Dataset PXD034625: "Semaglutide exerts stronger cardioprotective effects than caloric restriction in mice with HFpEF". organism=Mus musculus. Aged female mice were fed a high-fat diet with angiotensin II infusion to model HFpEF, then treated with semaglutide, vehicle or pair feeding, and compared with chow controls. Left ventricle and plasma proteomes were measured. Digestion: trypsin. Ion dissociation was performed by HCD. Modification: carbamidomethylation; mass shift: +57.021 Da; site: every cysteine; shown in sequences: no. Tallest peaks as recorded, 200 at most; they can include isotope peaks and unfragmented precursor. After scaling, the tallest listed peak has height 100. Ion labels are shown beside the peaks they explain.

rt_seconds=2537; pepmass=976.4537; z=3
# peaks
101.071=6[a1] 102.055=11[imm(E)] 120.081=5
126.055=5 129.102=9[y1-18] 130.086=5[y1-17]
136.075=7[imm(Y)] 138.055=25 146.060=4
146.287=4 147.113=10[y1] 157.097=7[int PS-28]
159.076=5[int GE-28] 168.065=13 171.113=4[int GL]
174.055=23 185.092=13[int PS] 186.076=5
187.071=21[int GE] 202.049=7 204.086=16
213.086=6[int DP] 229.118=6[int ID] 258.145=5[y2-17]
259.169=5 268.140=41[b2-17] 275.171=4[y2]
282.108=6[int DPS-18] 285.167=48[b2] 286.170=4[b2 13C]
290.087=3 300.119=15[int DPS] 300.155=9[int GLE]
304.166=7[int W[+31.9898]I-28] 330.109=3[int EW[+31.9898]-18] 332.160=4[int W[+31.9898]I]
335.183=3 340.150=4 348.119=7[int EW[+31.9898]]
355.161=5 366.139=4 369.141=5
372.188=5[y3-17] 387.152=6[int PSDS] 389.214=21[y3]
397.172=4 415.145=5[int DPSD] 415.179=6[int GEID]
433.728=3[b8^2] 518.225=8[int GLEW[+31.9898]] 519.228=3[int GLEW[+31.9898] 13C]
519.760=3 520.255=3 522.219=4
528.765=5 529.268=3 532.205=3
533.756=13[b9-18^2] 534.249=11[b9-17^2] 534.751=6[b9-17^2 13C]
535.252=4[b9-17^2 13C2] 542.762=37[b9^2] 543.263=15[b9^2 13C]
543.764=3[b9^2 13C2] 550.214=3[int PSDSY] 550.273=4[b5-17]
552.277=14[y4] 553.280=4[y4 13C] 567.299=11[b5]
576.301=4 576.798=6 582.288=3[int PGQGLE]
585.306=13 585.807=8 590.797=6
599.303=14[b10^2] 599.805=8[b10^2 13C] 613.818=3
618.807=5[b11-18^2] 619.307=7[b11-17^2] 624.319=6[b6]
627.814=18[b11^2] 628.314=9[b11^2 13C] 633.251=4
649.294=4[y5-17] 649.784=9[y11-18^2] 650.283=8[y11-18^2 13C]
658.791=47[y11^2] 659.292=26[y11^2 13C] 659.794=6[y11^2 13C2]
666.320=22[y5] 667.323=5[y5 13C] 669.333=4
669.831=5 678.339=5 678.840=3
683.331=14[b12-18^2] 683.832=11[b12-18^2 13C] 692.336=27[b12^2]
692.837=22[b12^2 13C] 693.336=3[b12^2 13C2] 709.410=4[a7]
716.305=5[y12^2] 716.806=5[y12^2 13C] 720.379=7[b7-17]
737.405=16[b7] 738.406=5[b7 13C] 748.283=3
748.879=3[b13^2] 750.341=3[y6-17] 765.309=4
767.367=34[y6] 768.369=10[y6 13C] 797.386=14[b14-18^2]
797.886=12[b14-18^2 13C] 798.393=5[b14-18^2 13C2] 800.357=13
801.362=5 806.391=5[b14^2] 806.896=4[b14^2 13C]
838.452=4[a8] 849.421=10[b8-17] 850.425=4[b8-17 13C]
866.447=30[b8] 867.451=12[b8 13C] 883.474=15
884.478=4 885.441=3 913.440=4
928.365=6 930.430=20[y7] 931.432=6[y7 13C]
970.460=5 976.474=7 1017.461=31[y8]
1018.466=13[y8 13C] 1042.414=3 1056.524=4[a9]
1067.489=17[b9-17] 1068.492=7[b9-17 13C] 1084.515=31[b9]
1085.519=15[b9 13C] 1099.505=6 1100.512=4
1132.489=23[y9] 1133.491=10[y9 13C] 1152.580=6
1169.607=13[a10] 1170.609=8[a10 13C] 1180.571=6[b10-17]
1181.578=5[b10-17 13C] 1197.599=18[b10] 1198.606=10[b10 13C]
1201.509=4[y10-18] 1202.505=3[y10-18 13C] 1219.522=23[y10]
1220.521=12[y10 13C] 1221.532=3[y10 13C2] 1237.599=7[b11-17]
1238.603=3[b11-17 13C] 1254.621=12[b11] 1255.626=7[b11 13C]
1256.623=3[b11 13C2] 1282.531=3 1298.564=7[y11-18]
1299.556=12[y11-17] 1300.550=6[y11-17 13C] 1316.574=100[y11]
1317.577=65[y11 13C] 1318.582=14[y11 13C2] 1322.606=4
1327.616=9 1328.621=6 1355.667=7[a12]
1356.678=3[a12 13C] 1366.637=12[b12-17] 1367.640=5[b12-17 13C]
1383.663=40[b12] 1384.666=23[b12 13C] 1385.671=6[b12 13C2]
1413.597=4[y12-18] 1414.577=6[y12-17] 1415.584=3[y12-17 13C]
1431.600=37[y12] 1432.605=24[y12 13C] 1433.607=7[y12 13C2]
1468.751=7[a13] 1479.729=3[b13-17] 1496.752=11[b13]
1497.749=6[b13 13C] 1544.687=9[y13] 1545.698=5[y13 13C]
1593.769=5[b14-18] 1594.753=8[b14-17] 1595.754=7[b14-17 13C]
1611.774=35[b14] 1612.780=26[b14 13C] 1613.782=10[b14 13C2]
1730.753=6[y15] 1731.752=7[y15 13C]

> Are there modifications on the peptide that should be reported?
Yes. Modification entry: dioxidation on W9.

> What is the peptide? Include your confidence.
* QRPGQGLEW[+31.9898]IGEIDPSDSYTNYNQK: high, 90%

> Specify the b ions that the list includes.
b2, b5, b6, b7, b8, b9, b10, b11, b12, b13 and b14.

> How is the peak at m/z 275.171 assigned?
m/z: 275.171 | Ion: y2 | Description: the last 2 residues (QK), charge 1+